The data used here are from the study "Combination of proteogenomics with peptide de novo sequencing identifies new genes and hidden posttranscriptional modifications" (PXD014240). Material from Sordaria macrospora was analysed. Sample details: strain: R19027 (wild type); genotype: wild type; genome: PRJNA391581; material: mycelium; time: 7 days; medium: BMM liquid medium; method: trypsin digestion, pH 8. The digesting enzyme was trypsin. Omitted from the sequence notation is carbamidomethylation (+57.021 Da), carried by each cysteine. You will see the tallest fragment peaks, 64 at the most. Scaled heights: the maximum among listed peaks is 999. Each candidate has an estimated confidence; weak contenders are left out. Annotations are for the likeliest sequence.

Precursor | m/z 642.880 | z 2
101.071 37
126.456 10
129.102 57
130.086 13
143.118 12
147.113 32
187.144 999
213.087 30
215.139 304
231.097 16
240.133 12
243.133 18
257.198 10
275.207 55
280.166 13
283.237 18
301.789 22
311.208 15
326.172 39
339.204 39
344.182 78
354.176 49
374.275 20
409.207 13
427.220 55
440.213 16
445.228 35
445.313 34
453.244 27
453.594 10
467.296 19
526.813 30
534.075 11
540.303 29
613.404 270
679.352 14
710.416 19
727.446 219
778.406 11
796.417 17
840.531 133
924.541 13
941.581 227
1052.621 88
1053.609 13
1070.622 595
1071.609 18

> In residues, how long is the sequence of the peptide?
12 residues long.

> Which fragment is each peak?
y1 147.113
y2 275.207
y3 374.275
y4 445.313
y6 613.404
y7 727.446
y8 840.531
y9 941.581
y10 1070.622
b2 215.139
b3 344.182
b4 445.228
y1-H2O 129.102
y1-NH3 130.086
y2-H2O 257.198
y7-NH3 710.416
y9-NH3 924.541
y10-H2O 1052.621
y10-H2O++ 526.813
b3-H2O 326.172
b4-H2O 427.220
b5-H2O 540.303
a2 187.144
int. ET-H2O 213.087
int. ET 231.097
int. PAA 240.133
int. IE 243.133
int. PAAV 339.204
int. NPAA 354.176
int. PAAVK 467.296

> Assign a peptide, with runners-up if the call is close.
{"TIETLNPAAVKK": "secure, 99%"}

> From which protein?
PH domain-containing protein (SMACR_00211, A0A8S9A1B3), residues 223 to 234.

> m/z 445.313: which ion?
m/z 445.313: y4, the last 4 residues (AVKK), charge 1+.

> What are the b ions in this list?
b2, b3 and b4.